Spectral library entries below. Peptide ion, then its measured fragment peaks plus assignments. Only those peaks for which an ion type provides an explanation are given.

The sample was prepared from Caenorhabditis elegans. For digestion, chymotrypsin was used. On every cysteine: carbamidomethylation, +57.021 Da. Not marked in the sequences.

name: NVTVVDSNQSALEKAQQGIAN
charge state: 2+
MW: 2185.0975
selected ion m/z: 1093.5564
# Ion m/z, intensity %, assignment
171.11, 4, GI internal
173.13, 14, VT-CO internal
186.09, 4, y2-H2O
186.12, 45, a2
187.07, 5, y2-NH3
197.09, 3, b2-NH3
201.12, 20, VT internal
204.10, 11, y2
214.12, 49, b2
240.13, 7, EK-H2O internal
242.15, 6, GIA internal
243.11, 3, NQ internal
258.14, 4, EK internal
287.17, 3, a3
297.16, 100, b3-H2O
314.17, 3, VVD internal
315.17, 21, b3
328.20, 3, KAQ internal
370.21, 6, QGIA internal
385.18, 3, AQQG internal
396.22, 53, b4-H2O
401.20, 3, VVDS internal
414.24, 12, b4
442.27, 3, ALEK internal
445.17, 5, DSNQ internal
495.29, 3, b5-H2O
502.26, 3, y5
513.30, 5, b5
628.33, 3, b6
812.43, 4, y8-NH3
829.45, 12, y8
929.47, 3, a9
941.47, 5, y9-NH3
957.46, 4, b9
958.50, 10, y9
1026.49, 4, b10-H2O
1044.50, 7, b10
1071.58, 8, y10
1125.57, 4, y11-NH3
1142.61, 5, y11
1212.62, 4, y12-NH3
1229.64, 6, y12
1339.69, 3, y13-H2O
1340.67, 4, y13-NH3
1471.75, 3, y14
1541.77, 5, y15-NH3
1556.79, 4, b15
1656.80, 4, y16-NH3
1673.80, 7, y16
1755.87, 5, y17-NH3
1772.87, 3, y17
How sure: 99%

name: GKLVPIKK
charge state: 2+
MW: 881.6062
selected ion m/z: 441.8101
# Ion m/z, intensity %, assignment
101.11, 1, imm K
129.10, 100, y1-H2O
130.09, 8, y1-NH3
147.11, 9, y1
168.11, 1, b2-H2O
169.10, 7, b2-NH3
186.12, 32, b2
257.20, 9, y2-H2O
258.18, 2, y2-NH3
271.21, 2, a3
275.21, 28, y2
281.20, 18, b3-H2O
299.21, 13, b3
310.21, 5, LVP internal
339.24, 19, PIK internal
370.28, 4, y3-H2O
381.25, 1, b4-NH3
388.29, 4, y3
398.28, 7, b4
438.31, 3, KLVP internal
467.33, 3, y4-H2O
485.35, 57, y4
584.41, 15, y5
697.50, 15, y6
How sure: 99%